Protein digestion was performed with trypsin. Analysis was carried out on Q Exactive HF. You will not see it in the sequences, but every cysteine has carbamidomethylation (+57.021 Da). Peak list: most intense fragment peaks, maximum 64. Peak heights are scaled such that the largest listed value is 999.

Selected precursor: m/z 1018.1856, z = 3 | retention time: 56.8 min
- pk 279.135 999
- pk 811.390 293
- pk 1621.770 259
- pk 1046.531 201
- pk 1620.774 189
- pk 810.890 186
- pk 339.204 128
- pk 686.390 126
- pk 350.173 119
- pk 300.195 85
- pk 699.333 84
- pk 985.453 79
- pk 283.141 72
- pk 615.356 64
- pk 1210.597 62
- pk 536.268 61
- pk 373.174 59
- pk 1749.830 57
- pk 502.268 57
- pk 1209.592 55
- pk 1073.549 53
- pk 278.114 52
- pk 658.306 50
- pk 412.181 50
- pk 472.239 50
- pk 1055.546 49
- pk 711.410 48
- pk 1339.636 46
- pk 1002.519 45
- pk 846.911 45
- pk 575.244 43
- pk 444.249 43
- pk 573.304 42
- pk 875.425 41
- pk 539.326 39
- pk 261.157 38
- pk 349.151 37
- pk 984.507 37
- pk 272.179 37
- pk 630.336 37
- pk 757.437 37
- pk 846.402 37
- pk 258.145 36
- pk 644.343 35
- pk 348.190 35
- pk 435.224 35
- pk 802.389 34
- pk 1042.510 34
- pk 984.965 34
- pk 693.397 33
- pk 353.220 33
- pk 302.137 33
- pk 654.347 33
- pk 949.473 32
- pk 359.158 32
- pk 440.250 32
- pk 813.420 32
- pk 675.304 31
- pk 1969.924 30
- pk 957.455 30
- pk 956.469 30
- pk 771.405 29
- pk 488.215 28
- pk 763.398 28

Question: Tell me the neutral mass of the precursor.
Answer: First m/z − 1.00728, then × 3: 3051.535 Da.

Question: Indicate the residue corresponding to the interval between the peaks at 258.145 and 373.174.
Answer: Observed difference: 115.029. Matching residue: aspartate (D). Residue mass: 115.027.

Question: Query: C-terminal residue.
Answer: Lysine, symbol K.

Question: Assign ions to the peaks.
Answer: y3 261.157, y4 348.190, y5 435.224, y6 536.268, y7 699.333, y7^2+ 350.173, y9 949.473, y10 1046.531, y11 1209.592, y15 1620.774, y15^2+ 810.890, y16^2+ 846.402, y19^2+ 984.965, b3 258.145, b4 373.174, b5 472.239, b7 771.405, a5 444.249, internal-GYG 278.114, internal-PGQ 283.141, internal-SDV 302.137, internal-GYGA 349.151, internal-PGQE 412.181, internal-SDVW 488.215, internal-PGQEY 575.244, y15^2+ 13C 811.390, y16^2+ 13C 846.911, y11 13C 1210.597, y15 13C 1621.770

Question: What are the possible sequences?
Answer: GISDVWISLLGYGAPGQEYPHLYTSSGGK (very high, 99%)

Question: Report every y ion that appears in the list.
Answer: y3, y4, y5, y6, y7, y9, y10, y11, y15, y16 and y19.